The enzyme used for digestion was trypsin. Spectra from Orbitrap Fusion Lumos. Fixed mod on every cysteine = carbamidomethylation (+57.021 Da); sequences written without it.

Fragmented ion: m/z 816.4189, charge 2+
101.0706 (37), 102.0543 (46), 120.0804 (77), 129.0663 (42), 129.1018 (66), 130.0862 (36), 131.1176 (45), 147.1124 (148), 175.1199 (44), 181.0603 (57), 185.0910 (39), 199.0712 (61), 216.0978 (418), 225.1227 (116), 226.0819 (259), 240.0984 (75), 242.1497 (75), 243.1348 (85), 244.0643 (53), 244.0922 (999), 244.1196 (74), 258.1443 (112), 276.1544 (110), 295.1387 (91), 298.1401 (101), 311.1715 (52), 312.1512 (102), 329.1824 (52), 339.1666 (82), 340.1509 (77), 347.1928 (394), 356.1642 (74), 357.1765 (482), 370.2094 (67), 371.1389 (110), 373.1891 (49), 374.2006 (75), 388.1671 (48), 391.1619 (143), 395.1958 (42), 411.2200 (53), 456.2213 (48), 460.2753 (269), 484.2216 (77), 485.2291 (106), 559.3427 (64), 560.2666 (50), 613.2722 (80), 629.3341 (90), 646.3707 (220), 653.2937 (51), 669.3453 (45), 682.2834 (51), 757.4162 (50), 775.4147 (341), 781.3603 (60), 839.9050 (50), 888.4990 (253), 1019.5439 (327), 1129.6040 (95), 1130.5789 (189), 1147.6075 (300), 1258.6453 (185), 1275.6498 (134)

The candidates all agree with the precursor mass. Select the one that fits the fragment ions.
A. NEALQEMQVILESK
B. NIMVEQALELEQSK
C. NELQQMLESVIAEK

NELQQMLESVIAEK (C). Matches among the b and y ions: 2 for A, 1 for B and 14 for C.

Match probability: 99%
Ion assignments: 101.0706 Q immonium, 102.0543 E immonium, 129.1018 y1-H2O, 130.0862 y1-NH3, 147.1124 y1, 216.0978 a2, 225.1227 internal EL-H2O, 226.0819 b2-H2O, 242.1497 internal LQ, 243.1348 internal EL, 244.0922 b2, 258.1443 y2-H2O, 276.1544 y2, 329.1824 a3, 339.1666 b3-H2O, 340.1509 b3-NH3, 347.1928 y3, 357.1765 b3, 370.2094 internal LQQ, 373.1891 internal QML, 460.2753 y4, 485.2291 b4, 559.3427 y5, 629.3341 y11-H2O²⁺, 646.3707 y6, 757.4162 y7-H2O, 775.4147 y7, 888.4990 y8, 1019.5439 y9, 1129.6040 y10-H2O, 1130.5789 y10-NH3, 1147.6075 y10, 1258.6453 y11-NH3, 1275.6498 y11